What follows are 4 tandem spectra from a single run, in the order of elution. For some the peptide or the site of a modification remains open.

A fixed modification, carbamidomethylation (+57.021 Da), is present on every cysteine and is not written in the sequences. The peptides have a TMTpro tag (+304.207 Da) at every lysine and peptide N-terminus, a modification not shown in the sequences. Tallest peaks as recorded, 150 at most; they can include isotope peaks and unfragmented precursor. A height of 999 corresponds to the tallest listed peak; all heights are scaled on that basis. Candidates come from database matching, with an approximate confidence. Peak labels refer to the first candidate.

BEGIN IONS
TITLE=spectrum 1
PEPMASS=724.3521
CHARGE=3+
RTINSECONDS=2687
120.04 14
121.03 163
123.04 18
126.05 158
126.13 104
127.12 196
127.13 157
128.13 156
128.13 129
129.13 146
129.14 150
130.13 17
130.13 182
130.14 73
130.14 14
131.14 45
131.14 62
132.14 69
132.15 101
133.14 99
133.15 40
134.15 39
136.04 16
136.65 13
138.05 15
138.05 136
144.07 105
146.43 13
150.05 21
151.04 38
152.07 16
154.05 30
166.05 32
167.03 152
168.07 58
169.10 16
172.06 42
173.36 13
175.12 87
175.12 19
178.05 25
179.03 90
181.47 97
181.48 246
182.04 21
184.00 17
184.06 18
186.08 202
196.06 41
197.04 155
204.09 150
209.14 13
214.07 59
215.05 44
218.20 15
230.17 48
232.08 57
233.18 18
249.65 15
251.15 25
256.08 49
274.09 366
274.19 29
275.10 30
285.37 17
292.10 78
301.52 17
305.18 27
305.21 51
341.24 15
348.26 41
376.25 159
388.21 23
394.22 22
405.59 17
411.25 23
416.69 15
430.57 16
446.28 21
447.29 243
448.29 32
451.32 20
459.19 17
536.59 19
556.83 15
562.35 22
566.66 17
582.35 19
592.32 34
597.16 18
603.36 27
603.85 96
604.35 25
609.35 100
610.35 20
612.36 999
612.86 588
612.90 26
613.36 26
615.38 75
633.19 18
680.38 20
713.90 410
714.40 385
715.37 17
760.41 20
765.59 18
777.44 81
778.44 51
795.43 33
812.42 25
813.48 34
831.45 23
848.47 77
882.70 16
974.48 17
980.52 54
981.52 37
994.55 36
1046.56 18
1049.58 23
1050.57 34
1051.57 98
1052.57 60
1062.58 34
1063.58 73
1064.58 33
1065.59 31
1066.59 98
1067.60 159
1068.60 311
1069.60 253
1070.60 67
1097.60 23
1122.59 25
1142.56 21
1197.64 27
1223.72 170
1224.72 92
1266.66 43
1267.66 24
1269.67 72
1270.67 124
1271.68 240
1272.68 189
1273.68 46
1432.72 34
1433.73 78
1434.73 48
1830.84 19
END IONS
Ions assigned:
| m/z | ion |
|---|---|
| 175.12 | y1 |
| 274.19 | y2 |
| 411.25 | y3 |
| 609.35 | y5 |
| 305.18 | y5^2+ |
| 680.38 | y6 |
| 777.44 | y7 |
| 848.47 | y8 |
| 376.25 | b1 |
| 447.29 | b2 |
| 615.38 | b4 |
| 813.48 | b6 |
| 394.22 | y3-NH3 |
| 592.32 | y5-NH3 |
| 760.41 | y7-NH3 |
| 831.45 | y8-NH3 |
| 348.26 | a1 |
| 138.05 | HexNAc fragment oxonium |
| 144.07 | HexNAc fragment oxonium |
| 168.07 | HexNAc-2H2O oxonium |
| 186.08 | HexNAc-H2O oxonium |
| 204.09 | HexNAc oxonium |
| 274.09 | NeuAc-H2O oxonium |
| 292.10 | NeuAc oxonium |
| 612.36 | Y0^2+ |
| 713.90 | Y1^2+ |
| 1223.72 | Y0 |
| 169.10 | int(AP) |
| 305.21 | whole tag |
| 126.13 | tag reporter |
| 127.12 | tag reporter |
| 127.13 | tag reporter |
| 128.13 | tag reporter |
| 128.13 | tag reporter |
| 129.13 | tag reporter |
| 129.14 | tag reporter |
| 130.13 | tag reporter |
| 130.13 | tag reporter |
| 130.14 | tag reporter |
| 130.14 | tag reporter |
| 131.14 | tag reporter |
| 131.14 | tag reporter |
| 132.14 | tag reporter |
| 132.15 | tag reporter |
| 133.14 | tag reporter |
| 133.15 | tag reporter |
| 134.15 | tag reporter |
| 275.10 | NeuAc-H2O oxonium isotope |
| 448.29 | b2 isotope |
| 610.35 | y5 isotope |
| 612.86 | Y0^2+ isotope |
| 613.36 | Y0^2+ 2nd isotope |
| 714.40 | Y1^2+ isotope |
| 778.44 | y7 isotope |
| 1224.72 | Y0 isotope |
Top candidate: AAPAPT[+947.3230]HVR (90%)
Monoisotopic mass: 2170.0337 Da; Share of listed intensity explained: 58%

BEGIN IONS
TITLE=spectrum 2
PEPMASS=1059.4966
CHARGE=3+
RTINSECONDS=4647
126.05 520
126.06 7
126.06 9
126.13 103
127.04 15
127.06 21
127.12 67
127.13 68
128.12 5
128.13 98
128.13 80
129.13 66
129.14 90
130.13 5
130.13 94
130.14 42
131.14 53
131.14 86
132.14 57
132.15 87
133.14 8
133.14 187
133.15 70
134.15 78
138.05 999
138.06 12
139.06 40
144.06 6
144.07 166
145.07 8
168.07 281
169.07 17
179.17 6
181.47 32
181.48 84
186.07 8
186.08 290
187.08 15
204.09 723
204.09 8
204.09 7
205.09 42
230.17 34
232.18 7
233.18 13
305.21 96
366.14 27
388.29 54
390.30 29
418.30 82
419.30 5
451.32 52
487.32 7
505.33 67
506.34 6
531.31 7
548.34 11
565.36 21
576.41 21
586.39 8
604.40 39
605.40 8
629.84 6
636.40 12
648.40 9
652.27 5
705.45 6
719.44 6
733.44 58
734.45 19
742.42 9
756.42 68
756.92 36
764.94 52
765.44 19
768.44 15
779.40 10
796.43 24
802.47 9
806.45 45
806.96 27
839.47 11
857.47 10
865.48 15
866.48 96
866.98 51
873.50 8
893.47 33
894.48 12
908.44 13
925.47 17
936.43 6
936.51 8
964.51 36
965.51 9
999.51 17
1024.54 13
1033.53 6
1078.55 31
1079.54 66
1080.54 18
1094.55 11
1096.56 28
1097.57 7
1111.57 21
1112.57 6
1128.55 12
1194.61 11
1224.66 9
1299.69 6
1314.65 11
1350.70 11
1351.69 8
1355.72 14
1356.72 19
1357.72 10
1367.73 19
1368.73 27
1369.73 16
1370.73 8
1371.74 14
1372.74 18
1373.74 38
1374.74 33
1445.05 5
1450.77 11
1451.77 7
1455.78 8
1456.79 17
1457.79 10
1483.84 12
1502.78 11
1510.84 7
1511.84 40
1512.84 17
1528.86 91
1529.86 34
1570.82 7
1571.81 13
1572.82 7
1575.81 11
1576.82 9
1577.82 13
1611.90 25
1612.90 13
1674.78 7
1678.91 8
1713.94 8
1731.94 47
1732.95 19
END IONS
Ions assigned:
| m/z | ion |
|---|---|
| 451.32 | y1 |
| 565.36 | y2 |
| 636.40 | y3 |
| 796.43 | y4 |
| 925.47 | y5 |
| 1024.54 | y6 |
| 1111.57 | y7 |
| 418.30 | b1 |
| 505.33 | b2 |
| 604.40 | b3 |
| 733.44 | b4 |
| 893.47 | b5 |
| 964.51 | b6 |
| 1078.55 | b7 |
| 548.34 | y2-NH3 |
| 779.40 | y4-NH3 |
| 908.44 | y5-NH3 |
| 1094.55 | y7-NH3 |
| 390.30 | a1 |
| 576.41 | a3 |
| 705.45 | a4 |
| 865.48 | a5 |
| 936.51 | a6 |
| 138.05 | HexNAc fragment oxonium |
| 144.07 | HexNAc fragment oxonium |
| 168.07 | HexNAc-2H2O oxonium |
| 186.08 | HexNAc-H2O oxonium |
| 204.09 | HexNAc oxonium |
| 366.14 | HexHexNAc oxonium |
| 764.94 | Y0^2+ |
| 866.48 | Y1^2+ |
| 1528.86 | Y0 |
| 1731.94 | Y1 |
| 305.21 | whole tag |
| 126.13 | tag reporter |
| 127.12 | tag reporter |
| 127.13 | tag reporter |
| 128.12 | tag reporter |
| 128.13 | tag reporter |
| 128.13 | tag reporter |
| 129.13 | tag reporter |
| 129.14 | tag reporter |
| 130.13 | tag reporter |
| 130.13 | tag reporter |
| 130.14 | tag reporter |
| 131.14 | tag reporter |
| 131.14 | tag reporter |
| 132.14 | tag reporter |
| 132.15 | tag reporter |
| 133.14 | tag reporter |
| 133.14 | tag reporter |
| 133.15 | tag reporter |
| 134.15 | tag reporter |
| 139.06 | HexNAc fragment oxonium isotope |
| 145.07 | HexNAc fragment oxonium isotope |
| 169.07 | HexNAc-2H2O oxonium isotope |
| 187.08 | HexNAc-H2O oxonium isotope |
| 205.09 | HexNAc oxonium isotope |
| 419.30 | b1 isotope |
| 506.34 | b2 isotope |
| 605.40 | b3 isotope |
| 734.45 | b4 isotope |
| 765.44 | Y0^2+ isotope |
| 866.98 | Y1^2+ isotope |
| 894.48 | b5 isotope |
| 965.51 | b6 isotope |
| 1112.57 | y7 isotope |
| 1529.86 | Y0 isotope |
| 1732.95 | Y1 isotope |
Top candidate: LSVECANK, glycosylated (about 1648 Da of glycan, composition uncertain) (90%)

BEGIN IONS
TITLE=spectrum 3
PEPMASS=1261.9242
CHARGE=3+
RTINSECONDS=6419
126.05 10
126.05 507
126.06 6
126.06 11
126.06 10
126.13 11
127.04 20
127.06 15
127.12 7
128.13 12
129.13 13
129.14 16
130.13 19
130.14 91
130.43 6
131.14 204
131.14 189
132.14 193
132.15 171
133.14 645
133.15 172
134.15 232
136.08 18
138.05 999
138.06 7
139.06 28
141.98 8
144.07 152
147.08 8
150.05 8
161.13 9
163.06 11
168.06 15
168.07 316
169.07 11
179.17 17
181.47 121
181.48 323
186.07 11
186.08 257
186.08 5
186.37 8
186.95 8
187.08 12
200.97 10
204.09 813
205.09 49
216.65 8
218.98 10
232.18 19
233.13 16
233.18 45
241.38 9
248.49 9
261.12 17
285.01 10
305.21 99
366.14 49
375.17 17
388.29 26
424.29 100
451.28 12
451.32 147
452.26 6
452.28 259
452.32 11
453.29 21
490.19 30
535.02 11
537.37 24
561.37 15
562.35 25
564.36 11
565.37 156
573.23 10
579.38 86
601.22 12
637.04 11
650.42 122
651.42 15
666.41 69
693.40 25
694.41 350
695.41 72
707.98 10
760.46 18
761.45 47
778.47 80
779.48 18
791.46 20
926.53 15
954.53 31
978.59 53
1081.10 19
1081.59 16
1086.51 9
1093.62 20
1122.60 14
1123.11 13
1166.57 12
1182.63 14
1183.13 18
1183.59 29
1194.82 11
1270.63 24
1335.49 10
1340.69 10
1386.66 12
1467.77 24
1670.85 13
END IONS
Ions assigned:
| m/z | ion |
|---|---|
| 451.32 | y1 |
| 579.38 | y2 |
| 650.42 | y3 |
| 778.47 | y4 |
| 978.59 | y6 |
| 1093.62 | y7 |
| 1467.77 | y10 |
| 452.28 | b1 |
| 565.37 | b2 |
| 694.41 | b3 |
| 791.46 | b4 |
| 954.53 | b5 |
| 1183.59 | b7 |
| 1270.63 | b8 |
| 561.37 | y2-H2O |
| 562.35 | y2-NH3 |
| 760.46 | y4-H2O |
| 761.45 | y4-NH3 |
| 1166.57 | b7-NH3 |
| 424.29 | a1 |
| 537.37 | a2 |
| 666.41 | a3 |
| 926.53 | a5 |
| 138.05 | HexNAc fragment oxonium |
| 144.07 | HexNAc fragment oxonium |
| 168.07 | HexNAc-2H2O oxonium |
| 186.08 | HexNAc-H2O oxonium |
| 204.09 | HexNAc oxonium |
| 366.14 | HexHexNAc oxonium |
| 1081.10 | Y0^2+ |
| 1182.63 | Y1^2+ |
| 233.13 | int(PY-CO) |
| 261.12 | int(PY) |
| 375.17 | int(PYN) |
| 490.19 | int(PYND) |
| 136.08 | imm Y |
| 305.21 | whole tag |
| 126.13 | tag reporter |
| 127.12 | tag reporter |
| 128.13 | tag reporter |
| 129.13 | tag reporter |
| 129.14 | tag reporter |
| 130.13 | tag reporter |
| 130.14 | tag reporter |
| 131.14 | tag reporter |
| 131.14 | tag reporter |
| 132.14 | tag reporter |
| 132.15 | tag reporter |
| 133.14 | tag reporter |
| 133.15 | tag reporter |
| 134.15 | tag reporter |
| 139.06 | HexNAc fragment oxonium isotope |
| 169.07 | HexNAc-2H2O oxonium isotope |
| 205.09 | HexNAc oxonium isotope |
| 452.32 | y1 isotope |
| 453.29 | b1 isotope |
| 651.42 | y3 isotope |
| 695.41 | b3 isotope |
| 779.48 | y4 isotope |
| 1081.59 | Y0^2+ isotope |
| 1183.13 | Y1^2+ isotope |
Top candidate: FLEPYN[+1622.5816]DSIQAQK (90%)
Monoisotopic mass: 3782.7528 Da; Share of listed intensity explained: 82%

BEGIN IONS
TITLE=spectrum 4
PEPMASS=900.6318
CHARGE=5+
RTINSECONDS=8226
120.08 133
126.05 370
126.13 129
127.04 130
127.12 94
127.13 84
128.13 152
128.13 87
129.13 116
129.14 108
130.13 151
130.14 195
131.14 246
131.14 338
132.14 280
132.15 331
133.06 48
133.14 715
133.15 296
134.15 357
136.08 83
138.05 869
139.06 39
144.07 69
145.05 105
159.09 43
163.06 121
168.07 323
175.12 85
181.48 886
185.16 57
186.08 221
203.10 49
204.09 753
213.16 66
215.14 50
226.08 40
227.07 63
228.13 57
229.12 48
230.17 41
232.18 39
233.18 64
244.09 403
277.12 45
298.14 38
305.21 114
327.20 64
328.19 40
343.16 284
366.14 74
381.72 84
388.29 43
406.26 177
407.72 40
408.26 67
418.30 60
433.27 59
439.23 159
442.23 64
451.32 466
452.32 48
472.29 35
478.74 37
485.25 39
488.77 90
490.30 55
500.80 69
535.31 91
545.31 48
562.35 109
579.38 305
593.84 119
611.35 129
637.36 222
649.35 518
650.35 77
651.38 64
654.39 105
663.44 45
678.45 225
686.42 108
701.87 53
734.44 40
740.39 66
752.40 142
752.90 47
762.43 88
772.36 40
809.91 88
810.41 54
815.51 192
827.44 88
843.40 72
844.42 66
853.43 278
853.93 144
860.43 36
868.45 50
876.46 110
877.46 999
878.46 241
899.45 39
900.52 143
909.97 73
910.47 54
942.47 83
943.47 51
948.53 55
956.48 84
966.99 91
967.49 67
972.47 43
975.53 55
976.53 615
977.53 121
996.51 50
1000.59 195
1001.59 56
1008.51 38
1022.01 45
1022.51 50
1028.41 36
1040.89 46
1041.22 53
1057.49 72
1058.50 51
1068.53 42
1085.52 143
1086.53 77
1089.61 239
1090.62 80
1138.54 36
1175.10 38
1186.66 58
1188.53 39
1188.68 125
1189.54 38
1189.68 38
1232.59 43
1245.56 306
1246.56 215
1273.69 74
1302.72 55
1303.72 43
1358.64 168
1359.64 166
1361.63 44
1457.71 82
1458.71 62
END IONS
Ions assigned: nothing assigned
Top candidate: unassigned

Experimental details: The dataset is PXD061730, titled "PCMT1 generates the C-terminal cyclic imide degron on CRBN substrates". Species listed for the study: Homo sapiens and Mus musculus. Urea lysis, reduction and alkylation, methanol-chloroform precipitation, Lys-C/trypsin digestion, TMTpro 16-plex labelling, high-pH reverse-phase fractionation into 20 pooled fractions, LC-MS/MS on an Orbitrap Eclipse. Sample details: run type: fraction series; material: hippocampus; tmt channels: wild type and Crbn knockout mice (4 each); fraction: 7. Protease used: trypsin. MS2 spectra: HCD, acquired on Orbitrap Eclipse.